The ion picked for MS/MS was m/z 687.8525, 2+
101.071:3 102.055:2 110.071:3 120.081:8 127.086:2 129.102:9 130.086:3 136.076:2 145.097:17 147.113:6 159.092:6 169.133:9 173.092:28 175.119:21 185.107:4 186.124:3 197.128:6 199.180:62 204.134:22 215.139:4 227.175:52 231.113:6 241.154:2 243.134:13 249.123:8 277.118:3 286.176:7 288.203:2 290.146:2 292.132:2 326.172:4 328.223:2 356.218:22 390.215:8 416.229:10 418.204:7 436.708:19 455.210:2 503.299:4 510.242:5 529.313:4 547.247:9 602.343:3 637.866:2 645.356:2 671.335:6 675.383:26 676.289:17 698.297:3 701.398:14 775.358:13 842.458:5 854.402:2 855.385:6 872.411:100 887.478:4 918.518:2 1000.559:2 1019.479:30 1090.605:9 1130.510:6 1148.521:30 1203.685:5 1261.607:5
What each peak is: 101.07 is immonium Q | 102.06 is immonium E | 120.08 is immonium F | 169.13 is PV-CO internal | 175.12 is y1 | 197.13 is PV internal | 199.18 is a2 | 215.14 is LE-CO internal | 227.18 is b2 | 243.13 is LE internal | 249.12 is EF-CO internal | 277.12 is EF internal | 290.15 is y2 | 326.17 is PVE internal | 328.22 is a3 | 356.22 is b3 | 418.20 is y3 | 436.71 is y7++ | 455.21 is PVEE internal | 510.24 is y8++ | 547.25 is y4 | 676.29 is y5 | 698.30 is PVEEQD internal | 775.36 is y6 | 854.40 is y7-H2O | 855.39 is y7-NH3 | 872.41 is y7 | 1019.48 is y8 | 1130.51 is y9-H2O | 1148.52 is y9 | 1261.61 is y10
Candidate: ILEFPVEEQDR
ID confidence: very high, 99%
Modifications: none | Precursor mass error: +5.6 ppm | Explained intensity: 67% | Organism: Homo sapiens

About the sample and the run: Organism(s): Homo sapiens. The sample: clinical group: histologically normal; time: adult; material: lung; extract: basic reversed-phase peptide fractionation; method: basic reversed-phase fractionation, LTQ Orbitrap Velos; fraction: 10. Peptide fragmentation: HCD.